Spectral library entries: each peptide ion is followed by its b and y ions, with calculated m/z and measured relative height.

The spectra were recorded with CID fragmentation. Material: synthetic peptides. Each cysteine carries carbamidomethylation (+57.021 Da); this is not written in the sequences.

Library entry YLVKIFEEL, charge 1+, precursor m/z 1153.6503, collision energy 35
BEGIN PEAKS
376.223 (rel. int. 4.0) [b3+]
390.187 (rel. int. 2.0) [y3+]
504.318 (rel. int. 9.0) [b4+]
537.255 (rel. int. 2.0) [y4+]
617.402 (rel. int. 50.0) [b5+]
650.340 (rel. int. 2.0) [y5+]
764.471 (rel. int. 31.0) [b6+]
778.435 (rel. int. 21.0) [y6+]
877.503 (rel. int. 15.0) [y7+]
893.513 (rel. int. 55.0) [b7+]
1022.556 (rel. int. 100.0) [b8+]
END PEAKS

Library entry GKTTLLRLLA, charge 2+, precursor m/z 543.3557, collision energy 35
BEGIN PEAKS
186.124 (rel. int. 14.0) [b2+]
203.139 (rel. int. 2.0) [y2+]
287.171 (rel. int. 4.0) [b3+]
316.223 (rel. int. 2.0) [y3+]
385.748 (rel. int. 4.0) [b7++]
388.219 (rel. int. 4.0) [b4+]
400.274 (rel. int. 1.0) [y7++]
442.290 (rel. int. 11.0) [b8++]
450.797 (rel. int. 1.0) [y8++]
472.324 (rel. int. 14.0) [y4+]
498.832 (rel. int. 100.0) [b9++]
501.303 (rel. int. 12.0) [b5+]
514.845 (rel. int. 5.0) [y9++]
585.408 (rel. int. 28.0) [y5+]
614.387 (rel. int. 7.0) [b6+]
698.492 (rel. int. 15.0) [y6+]
770.488 (rel. int. 9.0) [b7+]
799.540 (rel. int. 27.0) [y7+]
883.572 (rel. int. 15.0) [b8+]
900.588 (rel. int. 44.0) [y8+]
END PEAKS

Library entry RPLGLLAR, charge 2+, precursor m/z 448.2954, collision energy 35
BEGIN PEAKS
175.119 (rel. int. 28.0) [y1+]
236.666 (rel. int. 3.0) [y4++]
246.156 (rel. int. 3.0) [y2+]
254.161 (rel. int. 5.0) [b2+]
325.721 (rel. int. 2.0) [b6++]
359.240 (rel. int. 3.0) [y3+]
361.240 (rel. int. 4.0) [b7++]
367.245 (rel. int. 3.0) [b3+]
370.245 (rel. int. 15.0) [y7++]
424.267 (rel. int. 3.0) [b4+]
472.324 (rel. int. 2.0) [y4+]
529.346 (rel. int. 21.0) [y5+]
537.351 (rel. int. 15.0) [b5+]
642.430 (rel. int. 16.0) [y6+]
650.435 (rel. int. 27.0) [b6+]
721.472 (rel. int. 49.0) [b7+]
739.482 (rel. int. 100.0) [y7+]
END PEAKS

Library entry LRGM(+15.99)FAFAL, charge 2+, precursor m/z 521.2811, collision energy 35
BEGIN PEAKS
203.139 (rel. int. 12.0) [y2+]
270.192 (rel. int. 1.0) [b2+]
350.207 (rel. int. 6.0) [y3+]
420.215 (rel. int. 11.0) [b7++]
421.245 (rel. int. 2.0) [y4+]
455.734 (rel. int. 100.0) [b8++]
464.739 (rel. int. 4.0) [y8++]
474.249 (rel. int. 3.0) [b4+]
568.313 (rel. int. 3.0) [y5+]
621.318 (rel. int. 3.0) [b5+]
692.355 (rel. int. 14.0) [b6+]
715.348 (rel. int. 3.0) [y6+]
772.370 (rel. int. 2.0) [y7+]
839.423 (rel. int. 33.0) [b7+]
910.460 (rel. int. 21.0) [b8+]
END PEAKS

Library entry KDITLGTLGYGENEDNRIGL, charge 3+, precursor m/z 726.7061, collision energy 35
BEGIN PEAKS
229.658 (rel. int. 1.0) [y4++]
244.129 (rel. int. 1.0) [b2+]
302.207 (rel. int. 4.0) [y3+]
357.213 (rel. int. 4.0) [b3+]
458.261 (rel. int. 13.0) [b4+]
465.736 (rel. int. 3.0) [y8++]
530.257 (rel. int. 3.0) [y9++]
531.795 (rel. int. 3.0) [b10++]
558.768 (rel. int. 5.0) [y10++]
560.306 (rel. int. 4.0) [b11++]
571.345 (rel. int. 11.0) [b5+]
572.352 (rel. int. 8.0) [y5+]
624.827 (rel. int. 7.0) [b12++]
628.366 (rel. int. 3.0) [b6+]
640.299 (rel. int. 7.0) [y11++]
668.810 (rel. int. 14.0) [y12++]
681.849 (rel. int. 13.0) [b13++]
687.378 (rel. int. 20.0) [y6+]
746.370 (rel. int. 10.0) [b14++]
775.876 (rel. int. 2.0) [y14++]
804.387 (rel. int. 13.0) [y15++]
816.421 (rel. int. 8.0) [y7+]
842.498 (rel. int. 9.0) [b8+]
860.905 (rel. int. 8.0) [b16++]
899.520 (rel. int. 5.0) [b9+]
911.453 (rel. int. 5.0) [y17++]
930.464 (rel. int. 18.0) [y8+]
938.955 (rel. int. 51.0) [b17++]
967.995 (rel. int. 4.0) [y18++]
995.497 (rel. int. 100.0) [b18++]
1024.008 (rel. int. 26.0) [b19++]
1025.508 (rel. int. 11.0) [y19++]
1059.506 (rel. int. 2.0) [y9+]
1062.583 (rel. int. 8.0) [b10+]
1116.528 (rel. int. 6.0) [y10+]
1119.604 (rel. int. 4.0) [b11+]
1248.647 (rel. int. 3.0) [b12+]
1336.613 (rel. int. 2.0) [y12+]
END PEAKS

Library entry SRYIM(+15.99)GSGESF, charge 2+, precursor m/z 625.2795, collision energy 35
BEGIN PEAKS
244.140 (rel. int. 5.0) [b2+]
253.118 (rel. int. 38.0) [y2+]
382.161 (rel. int. 2.0) [y3+]
407.204 (rel. int. 4.0) [b3+]
439.182 (rel. int. 9.0) [y4+]
499.224 (rel. int. 14.0) [b9++]
520.288 (rel. int. 38.0) [b4+]
526.214 (rel. int. 4.0) [y5+]
542.740 (rel. int. 100.0) [b10++]
583.236 (rel. int. 35.0) [y6+]
667.323 (rel. int. 56.0) [b5+]
724.345 (rel. int. 5.0) [b6+]
730.271 (rel. int. 24.0) [y7+]
811.377 (rel. int. 37.0) [b7+]
843.355 (rel. int. 2.0) [y8+]
868.398 (rel. int. 8.0) [b8+]
997.441 (rel. int. 67.0) [b9+]
1006.419 (rel. int. 9.0) [y9+]
1084.473 (rel. int. 17.0) [b10+]
END PEAKS

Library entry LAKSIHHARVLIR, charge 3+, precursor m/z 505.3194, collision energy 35
BEGIN PEAKS
157.115 (rel. int. 3.0) [b3++]
175.119 (rel. int. 5.0) [y1+]
185.128 (rel. int. 3.0) [b2+]
313.223 (rel. int. 3.0) [b3+]
328.732 (rel. int. 1.0) [y5++]
364.250 (rel. int. 5.0) [y6++]
400.255 (rel. int. 5.0) [b4+]
401.287 (rel. int. 5.0) [y3+]
429.751 (rel. int. 1.0) [b8++]
432.780 (rel. int. 18.0) [y7++]
513.340 (rel. int. 1.0) [b5+]
557.851 (rel. int. 25.0) [y9++]
601.367 (rel. int. 100.0) [y10++]
613.878 (rel. int. 2.0) [b11++]
650.398 (rel. int. 4.0) [b6+]
656.457 (rel. int. 8.0) [y5+]
665.415 (rel. int. 45.0) [y11++]
670.420 (rel. int. 8.0) [b12++]
700.933 (rel. int. 30.0) [y12++]
END PEAKS